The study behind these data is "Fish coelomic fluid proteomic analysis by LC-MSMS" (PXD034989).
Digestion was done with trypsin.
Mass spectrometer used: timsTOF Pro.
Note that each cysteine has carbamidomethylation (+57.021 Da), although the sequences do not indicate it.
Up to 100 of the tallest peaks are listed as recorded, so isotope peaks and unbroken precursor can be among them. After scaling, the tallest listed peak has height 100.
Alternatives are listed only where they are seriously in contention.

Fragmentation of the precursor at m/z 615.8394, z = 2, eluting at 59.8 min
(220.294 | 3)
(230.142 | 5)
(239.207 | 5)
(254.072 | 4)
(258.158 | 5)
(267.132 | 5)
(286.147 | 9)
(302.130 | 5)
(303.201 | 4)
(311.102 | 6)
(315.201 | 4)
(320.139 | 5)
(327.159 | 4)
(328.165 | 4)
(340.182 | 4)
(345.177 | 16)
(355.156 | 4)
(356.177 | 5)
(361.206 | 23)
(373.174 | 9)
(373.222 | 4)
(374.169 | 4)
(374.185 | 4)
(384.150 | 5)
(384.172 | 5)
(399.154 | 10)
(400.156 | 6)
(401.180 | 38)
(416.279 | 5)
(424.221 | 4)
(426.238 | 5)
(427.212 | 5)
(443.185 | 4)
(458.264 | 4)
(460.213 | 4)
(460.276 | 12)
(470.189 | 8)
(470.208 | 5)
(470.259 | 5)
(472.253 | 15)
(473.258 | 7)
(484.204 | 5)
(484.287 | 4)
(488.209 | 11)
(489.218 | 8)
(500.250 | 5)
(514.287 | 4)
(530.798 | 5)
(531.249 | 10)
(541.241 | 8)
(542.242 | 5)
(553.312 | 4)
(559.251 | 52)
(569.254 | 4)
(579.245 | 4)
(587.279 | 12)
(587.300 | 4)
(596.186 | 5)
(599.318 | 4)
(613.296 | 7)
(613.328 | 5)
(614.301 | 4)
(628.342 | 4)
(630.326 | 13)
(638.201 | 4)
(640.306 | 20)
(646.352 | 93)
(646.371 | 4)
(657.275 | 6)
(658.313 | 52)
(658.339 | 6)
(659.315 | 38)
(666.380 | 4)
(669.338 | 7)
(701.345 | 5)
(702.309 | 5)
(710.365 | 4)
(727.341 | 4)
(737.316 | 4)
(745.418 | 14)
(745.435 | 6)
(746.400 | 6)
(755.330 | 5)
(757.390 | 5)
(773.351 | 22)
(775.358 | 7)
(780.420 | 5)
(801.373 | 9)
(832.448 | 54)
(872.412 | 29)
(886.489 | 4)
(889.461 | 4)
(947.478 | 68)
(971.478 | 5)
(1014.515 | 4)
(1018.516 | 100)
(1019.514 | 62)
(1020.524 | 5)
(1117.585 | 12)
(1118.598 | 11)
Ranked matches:
1. IVADSVWVDVK [possible, 50%]
2. LVADSVWVDVK [possible, 50%]
The I/L forms fit the peaks equally well.
Precursor neutral mass: 1229.664 Da
Labelled peaks, taking the likeliest candidate:
* 361.21 = y3
* 401.18 = int. WVD
* 460.28 = y4
* 472.25 = int. SVWV
* 473.26 = int. SVWV isotope
* 488.21 = int. DSVW
* 489.22 = int. DSVW isotope
* 500.25 = int. VWVD
* 628.34 = y5-H2O
* 646.35 = y5
* 745.42 = y6
* 832.45 = y7
* 947.48 = y8
* 1018.52 = y9
* 1019.51 = y9 isotope
* 1020.52 = y9 2nd isotope
* 1117.59 = y10
* 1118.60 = y10 isotope